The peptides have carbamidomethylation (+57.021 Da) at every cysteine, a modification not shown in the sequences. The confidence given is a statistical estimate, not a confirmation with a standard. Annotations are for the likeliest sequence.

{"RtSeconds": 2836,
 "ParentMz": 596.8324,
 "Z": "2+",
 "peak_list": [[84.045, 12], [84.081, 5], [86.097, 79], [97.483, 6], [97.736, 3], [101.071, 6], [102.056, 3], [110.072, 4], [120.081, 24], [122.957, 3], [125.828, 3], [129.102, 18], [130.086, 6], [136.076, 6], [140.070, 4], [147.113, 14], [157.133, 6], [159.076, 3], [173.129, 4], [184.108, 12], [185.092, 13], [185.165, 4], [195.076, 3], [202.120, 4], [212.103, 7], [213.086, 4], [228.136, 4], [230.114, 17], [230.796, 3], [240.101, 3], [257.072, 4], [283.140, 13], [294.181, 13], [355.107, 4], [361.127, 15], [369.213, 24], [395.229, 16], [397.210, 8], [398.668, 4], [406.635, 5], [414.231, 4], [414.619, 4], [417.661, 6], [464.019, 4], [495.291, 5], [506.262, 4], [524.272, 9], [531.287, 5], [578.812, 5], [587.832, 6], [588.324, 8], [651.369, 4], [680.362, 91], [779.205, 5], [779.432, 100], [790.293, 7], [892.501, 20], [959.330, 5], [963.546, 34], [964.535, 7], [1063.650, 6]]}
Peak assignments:
| m/z | ion |
|---|---|
| 84.05 | imm(E-H2O) |
| 84.08 | imm(K-NH3) |
| 86.10 | imm(L/I) |
| 101.07 | a1 |
| 102.06 | imm(E) |
| 120.08 | imm(F) |
| 129.10 | y1-H2O |
| 130.09 | y1-NH3 |
| 147.11 | y1 |
| 202.12 | a2 |
| 212.10 | b2-H2O |
| 213.09 | b2-NH3 |
| 230.11 | b2 |
| 283.14 | b3-H2O |
| 294.18 | y2 |
| 395.23 | y3 |
| 397.21 | b4-NH3 |
| 414.23 | b4 |
| 495.29 | b5-H2O |
| 506.26 | y4-H2O |
| 524.27 | y4 |
| 587.83 | p-H2O++ |
| 588.32 | p-NH3++ |
| 680.36 | y6 |
| 779.43 | y7 |
| 892.50 | y8 |
| 963.55 | y9 |
Call: QTAIVGVETFK [99%]
Formula: C54H89N13O17; Theoretical neutral mass: 1191.6499 Da; Precursor error: +0.3 ppm; Matched intensity: 73%; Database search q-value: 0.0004; Neutral mass: 1191.650 Da; Order taken from the database: Q1-T2, G6-V7

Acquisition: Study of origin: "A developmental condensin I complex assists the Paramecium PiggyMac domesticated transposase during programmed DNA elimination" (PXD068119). Source organism: Paramecium tetraurelia. The proteins were cleaved with trypsin. The instrument used was timsTOF Pro 2.